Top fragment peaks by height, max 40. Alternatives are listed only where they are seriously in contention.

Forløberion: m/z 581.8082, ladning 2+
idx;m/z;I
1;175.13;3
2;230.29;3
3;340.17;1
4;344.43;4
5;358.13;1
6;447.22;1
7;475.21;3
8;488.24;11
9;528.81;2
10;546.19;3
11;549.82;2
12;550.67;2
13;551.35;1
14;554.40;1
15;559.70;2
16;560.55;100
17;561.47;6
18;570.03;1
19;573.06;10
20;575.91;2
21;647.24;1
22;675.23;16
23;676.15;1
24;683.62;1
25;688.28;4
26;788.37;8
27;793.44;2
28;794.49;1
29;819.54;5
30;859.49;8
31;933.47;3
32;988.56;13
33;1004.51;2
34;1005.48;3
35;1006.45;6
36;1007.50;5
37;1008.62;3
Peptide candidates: {"(+229.16)-NMAELAER": "almost certain"}
PTMs: a TMT 6/10/11-plex tag on the N-terminus; Calculated monoisotopic mass: 1161.6015 Da; Precursor mass error: +0.3 ppm; Cleavages seen: 7 of 7; Protein: UTP--glucose-1-phosphate uridylyltransferase (PAPYR_4416, A0ABQ8UMH6); Location: 843-850; Order taken from the database: none
Assigned peaks: b4+ at 675.23, b7+ at 988.56, y4+ at 488.24, p-H2O++ at 573.06, b5+ at 788.37, b6+ at 859.49, y7+ at 819.54, y6+ at 688.28, b3+ at 546.19, y1+ at 175.13, b2+ at 475.21, b4+ isotope at 676.15

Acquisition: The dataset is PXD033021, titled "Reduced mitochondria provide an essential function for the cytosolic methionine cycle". The sample comes from Paratrimastix pyriformis. The proteins were cleaved with trypsin. Fragmentation was carried out by CID, with Orbitrap Fusion as the instrument. Fragments were measured at unit resolution, so match them within 0.5 m/z.